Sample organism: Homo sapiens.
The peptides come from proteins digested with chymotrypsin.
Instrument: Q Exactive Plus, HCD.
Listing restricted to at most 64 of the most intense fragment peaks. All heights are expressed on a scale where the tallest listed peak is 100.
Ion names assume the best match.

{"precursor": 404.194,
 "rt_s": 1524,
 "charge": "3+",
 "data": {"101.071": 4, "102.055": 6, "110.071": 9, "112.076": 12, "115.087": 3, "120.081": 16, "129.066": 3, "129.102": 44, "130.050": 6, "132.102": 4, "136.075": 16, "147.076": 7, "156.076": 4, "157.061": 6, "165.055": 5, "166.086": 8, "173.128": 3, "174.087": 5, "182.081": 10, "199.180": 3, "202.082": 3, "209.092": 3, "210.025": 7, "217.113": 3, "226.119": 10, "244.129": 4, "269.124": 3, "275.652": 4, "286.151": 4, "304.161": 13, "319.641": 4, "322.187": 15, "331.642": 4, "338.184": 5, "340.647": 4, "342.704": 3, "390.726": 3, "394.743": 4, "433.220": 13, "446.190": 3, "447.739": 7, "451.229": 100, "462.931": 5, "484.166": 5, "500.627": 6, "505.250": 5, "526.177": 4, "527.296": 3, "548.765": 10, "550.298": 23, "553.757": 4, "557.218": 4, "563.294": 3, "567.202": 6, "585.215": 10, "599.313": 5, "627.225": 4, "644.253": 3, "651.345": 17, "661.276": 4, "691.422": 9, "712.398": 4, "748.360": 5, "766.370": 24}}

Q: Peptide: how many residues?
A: Its length is 10 residues.

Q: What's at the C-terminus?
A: Phenylalanine, i.e. F.

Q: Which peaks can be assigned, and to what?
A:
ion	m/z
y1	166.086
y2	322.187
y3	451.229
y3²⁺	226.119
y4	550.298
y4²⁺	275.652
y5	651.345
y6	766.370
y7²⁺	447.739
y8²⁺	505.250
y9²⁺	548.765
b2	202.082
b6	661.276
y3-H2O	433.220
y3-H2O²⁺	217.113
y6-H2O	748.360
b6-NH3	644.253
a2	174.087
DK internal	244.129
ER internal	286.151
SDKD internal	446.190
imm. E	102.055
imm. F	120.081

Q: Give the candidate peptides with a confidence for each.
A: NSDKDTVERF [secure]

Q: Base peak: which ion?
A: Ion y3 is the peak at m/z 451.229: the last 3 residues (ERF), charge 1+.

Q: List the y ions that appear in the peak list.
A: y1, y2, y3, y4, y5, y6, y7, y8 and y9.

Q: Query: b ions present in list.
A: b2 and b6.

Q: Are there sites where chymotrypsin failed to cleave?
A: There are none.